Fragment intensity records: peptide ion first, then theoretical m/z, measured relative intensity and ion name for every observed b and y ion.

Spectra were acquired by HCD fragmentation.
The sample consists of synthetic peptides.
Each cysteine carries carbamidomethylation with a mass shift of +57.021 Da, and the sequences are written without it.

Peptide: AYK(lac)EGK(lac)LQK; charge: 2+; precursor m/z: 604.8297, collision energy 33
147.11 -> I=154 [y1]
235.11 -> I=160 [b2]
275.17 -> I=152 [y2]
388.26 -> I=193 [y3]
435.22 -> I=304 [b3]
487.78 -> I=271 [y7(2+)]
564.27 -> I=21 [b4]
569.31 -> I=94 [y8(2+)]
588.37 -> I=75 [y4]
621.29 -> I=9 [b5]
645.39 -> I=690 [y5]
774.44 -> I=1000 [y6]
821.40 -> I=36 [b6]
934.49 -> I=10 [b7]
974.55 -> I=942 [y7]
1137.61 -> I=22 [y8]

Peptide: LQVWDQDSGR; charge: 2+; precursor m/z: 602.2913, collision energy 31
175.12 -> I=167 [y1]
232.14 -> I=31 [y2]
242.15 -> I=1000 [b2]
319.17 -> I=184 [y3]
341.22 -> I=197 [b3]
432.19 -> I=18 [y7(2+)]
434.20 -> I=111 [y4]
481.72 -> I=7 [y8(2+)]
545.75 -> I=6 [y9(2+)]
562.26 -> I=184 [y5]
642.32 -> I=3 [b5]
677.28 -> I=295 [y6]
863.36 -> I=716 [y7]
885.41 -> I=6 [b7]
962.43 -> I=790 [y8]
1029.46 -> I=5 [b9]
1090.49 -> I=10 [y9]

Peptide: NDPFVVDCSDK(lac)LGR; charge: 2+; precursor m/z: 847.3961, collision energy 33
175.12 -> I=1000 [y1]
230.08 -> I=611 [b2]
232.14 -> I=389 [y2]
327.13 -> I=677 [b3]
345.22 -> I=186 [y3]
474.20 -> I=323 [b4]
545.34 -> I=658 [y4]
573.27 -> I=423 [b5]
660.37 -> I=151 [y5]
747.40 -> I=364 [y6]